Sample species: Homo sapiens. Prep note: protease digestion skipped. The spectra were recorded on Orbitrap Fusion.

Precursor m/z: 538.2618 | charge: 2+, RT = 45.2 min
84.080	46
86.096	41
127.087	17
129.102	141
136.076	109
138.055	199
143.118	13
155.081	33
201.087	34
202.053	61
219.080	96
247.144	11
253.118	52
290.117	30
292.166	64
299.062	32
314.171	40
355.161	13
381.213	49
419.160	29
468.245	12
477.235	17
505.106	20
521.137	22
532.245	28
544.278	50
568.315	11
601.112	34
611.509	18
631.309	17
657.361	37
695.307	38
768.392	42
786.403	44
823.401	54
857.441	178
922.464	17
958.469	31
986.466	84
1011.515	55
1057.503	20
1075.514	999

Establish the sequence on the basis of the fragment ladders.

The precursor appears at m/z 538.2618 with charge 2+; its neutral mass is 1074.509 Da.

Series: y; read from: C-terminus; start: water plus a proton (19.018):
y2 253.118: +234.100 = maybe A + Y, or F + S, or H + P; order not shown
y3 381.213: +128.095 = K
y4 544.278: +163.065 = Y
y5 657.361: +113.083 = L/I
y6 786.403: +129.042 = E
y7 857.441: +71.038 = A
Delta (MH+ - last y): 218.08 = maybe A + M(+15.99), or M + S; order not shown

The b series is read from the N-terminus and starts from a proton (1.007):
b2 219.080: +218.073 = maybe A + M(+15.99), or M + S; order not shown
b3 290.117: +71.037 = A
b4 419.160: +129.043 = E
b5 532.245: +113.085 = L/I
b6 695.307: +163.062 = Y
b7 823.401: +128.094 = K
b8 986.466: +163.065 = Y
Last b ion to whole peptide (MH+, less water): 71.04 = A

Partial sequence: {218.073}AELYKYA. Each L may be isoleucine.

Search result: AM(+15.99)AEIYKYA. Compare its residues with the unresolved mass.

218.073: AM(+15.99), 218.073 by calculation
Its calculated mass is 1074.506 Da, and the precursor gives 1074.509.

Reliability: 0.99
Interpreted peaks: imm K-NH3 at 84.080 | imm L/I at 86.096 | imm Y at 136.076 | b(2)-CH4SO at 155.081 | b(2) at 219.080 | y(2) at 253.118 | b(3) at 290.117 | int AEI at 314.171 | b(4)-CH4SO at 355.161 | y(3) at 381.213 | b(4) at 419.160 | b(5)-CH4SO at 468.245 | int AEIY at 477.235 | b(5) at 532.245 | y(4) at 544.278 | int IYKY at 568.315 | b(6)-CH4SO at 631.309 | y(5) at 657.361 | b(6) at 695.307 | y(6)-H2O at 768.392 | y(6) at 786.403 | b(7) at 823.401 | y(7) at 857.441 | b(8)-CH4SO at 922.464 | a(8) at 958.469 | b(8) at 986.466 | parent at 1075.514